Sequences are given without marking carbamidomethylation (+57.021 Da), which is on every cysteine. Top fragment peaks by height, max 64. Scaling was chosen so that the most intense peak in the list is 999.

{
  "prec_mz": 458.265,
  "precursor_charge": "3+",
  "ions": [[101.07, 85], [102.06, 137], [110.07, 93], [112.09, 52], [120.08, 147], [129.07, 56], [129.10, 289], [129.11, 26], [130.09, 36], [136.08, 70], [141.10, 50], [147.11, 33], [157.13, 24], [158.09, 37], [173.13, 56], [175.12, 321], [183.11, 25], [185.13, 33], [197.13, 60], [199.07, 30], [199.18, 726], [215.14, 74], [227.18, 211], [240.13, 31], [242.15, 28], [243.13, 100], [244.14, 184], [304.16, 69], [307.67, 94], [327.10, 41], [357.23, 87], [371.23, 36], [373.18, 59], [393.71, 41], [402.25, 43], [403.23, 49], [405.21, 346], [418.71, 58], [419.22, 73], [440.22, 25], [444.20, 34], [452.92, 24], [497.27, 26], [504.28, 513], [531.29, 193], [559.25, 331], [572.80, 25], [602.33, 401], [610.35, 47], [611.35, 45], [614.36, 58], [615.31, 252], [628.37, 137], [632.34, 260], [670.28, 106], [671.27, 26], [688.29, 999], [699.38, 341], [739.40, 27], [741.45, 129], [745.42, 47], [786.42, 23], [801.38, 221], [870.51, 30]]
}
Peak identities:
y(1)+: 175.12
y(2)+: 304.16
y(3)+: 405.21
y(4)+: 504.28
y(5)+: 632.34
y(6)+: 745.42
b(2)++: 129.10
b(5)+: 628.37
b(6)+: 741.45
b(6)++: 371.23
y(1)-NH3+: 158.09
y(5)-NH3+: 615.31
y(5)-H2O++: 307.67
b(5)-H2O+: 610.35
b(5)-NH3+: 611.35
imm Q: 101.07
imm E: 102.06
imm R-NH3: 112.09
imm R: 129.11
Match: KKEIELQVTER (confidence 99%)
Share of listed intensity explained: 35% | Backbone bonds with an ion: 7 of 10 | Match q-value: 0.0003 | Precursor neutral mass: 1371.773 Da | Order taken from the database: E3-E5

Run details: The sample originates from Arabidopsis thaliana. Experimental condition: material: seedlings; time: 14 days; extract: anti-GFP co-immunoprecipitate. The protease here was trypsin. The instrument was Q Exactive. The software merged each recognised isotope cluster into one peak at charge 1.